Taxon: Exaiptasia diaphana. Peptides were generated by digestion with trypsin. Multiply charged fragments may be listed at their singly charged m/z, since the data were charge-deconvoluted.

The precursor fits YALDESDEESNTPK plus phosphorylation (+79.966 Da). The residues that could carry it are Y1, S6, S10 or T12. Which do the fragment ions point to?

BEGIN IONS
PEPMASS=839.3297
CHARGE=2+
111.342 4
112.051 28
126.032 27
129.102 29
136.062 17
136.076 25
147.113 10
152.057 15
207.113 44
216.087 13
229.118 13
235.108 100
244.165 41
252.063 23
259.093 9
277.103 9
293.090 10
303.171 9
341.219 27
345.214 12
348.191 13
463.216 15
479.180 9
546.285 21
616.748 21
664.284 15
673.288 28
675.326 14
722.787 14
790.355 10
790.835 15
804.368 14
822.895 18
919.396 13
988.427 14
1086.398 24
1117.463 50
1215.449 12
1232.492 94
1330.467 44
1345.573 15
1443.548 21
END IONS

So it is S6: YALDES(ph)DEESNTPK. Modification at S6 explains y5 at 546.285, y6 at 675.326 and y7 at 804.368; modification at S10 does not. Compatible with b2 at 235.108, y9 at 1086.398 and y11 at 1330.467: S6. Not compatible: Y1. Ion evidence (y5 at 546.285, y6 at 675.326 and y7 at 804.368) fits S6, not T12.

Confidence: very high, 99%
Matched peaks: 129.10 [y1-H2O]; 136.08 [immonium Y]; 147.11 [y1]; 207.11 [a2]; 229.12 [int LD]; 235.11 [b2]; 244.17 [y2]; 259.09 [int EE]; 345.21 [y3]; 348.19 [b3]; 463.22 [b4]; 546.29 [y5]; 616.75 [y11-H3PO4^2+]; 673.29 [y12-H3PO4^2+]; 675.33 [y6]; 790.36 [precursor-H3PO4^2+]; 804.37 [y7]; 919.40 [y8]; 988.43 [y9-H3PO4]; 1086.40 [y9]; 1117.46 [y10-H3PO4]; 1215.45 [y10]; 1232.49 [y11-H3PO4]; 1330.47 [y11]; 1345.57 [y12-H3PO4]; 1443.55 [y12]